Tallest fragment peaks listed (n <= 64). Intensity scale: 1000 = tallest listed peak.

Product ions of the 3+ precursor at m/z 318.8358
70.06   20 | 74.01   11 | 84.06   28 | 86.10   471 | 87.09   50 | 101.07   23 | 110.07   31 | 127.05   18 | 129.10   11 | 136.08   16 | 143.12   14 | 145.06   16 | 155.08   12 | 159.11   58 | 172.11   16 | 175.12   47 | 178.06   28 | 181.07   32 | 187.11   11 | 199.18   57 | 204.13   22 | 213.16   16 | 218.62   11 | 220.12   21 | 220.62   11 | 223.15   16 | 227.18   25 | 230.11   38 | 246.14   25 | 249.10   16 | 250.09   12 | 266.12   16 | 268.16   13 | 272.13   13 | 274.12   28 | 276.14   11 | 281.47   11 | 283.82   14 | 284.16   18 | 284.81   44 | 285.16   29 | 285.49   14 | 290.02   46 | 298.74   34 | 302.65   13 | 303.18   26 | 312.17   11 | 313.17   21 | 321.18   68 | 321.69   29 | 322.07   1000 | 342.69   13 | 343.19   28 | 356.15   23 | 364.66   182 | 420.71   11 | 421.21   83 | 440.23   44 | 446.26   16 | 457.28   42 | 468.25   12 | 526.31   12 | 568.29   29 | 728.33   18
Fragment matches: imm(L/I) at 86.10; imm(Q) at 101.07; imm(H) at 110.07; y1 at 175.12; a2 at 199.18; y3^2 at 220.62; b2 at 227.18; y2 at 303.18; y5-17^2 at 356.15; y5^2 at 364.66; y6^2 at 421.21; y3 at 440.23; y4 at 568.29; y5 at 728.33
Top hit: LLC[Carbamidomethyl]QHQR, probability 99%
Molecular formula: C39H67N15O11S | Cleavages seen: 6 of 6 | Protein's organism: Pseudomonas taiwanensis | Measured neutral mass: 953.486 Da

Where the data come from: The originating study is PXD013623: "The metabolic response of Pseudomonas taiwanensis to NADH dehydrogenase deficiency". Sampled organism(s): Pseudomonas taiwanensis. Recorded for this sample: strain: VLB120; material: cells. Digestion enzyme: trypsin. Tandem mass spectra were obtained on 6550 iFunnel Q-TOF LC/MS.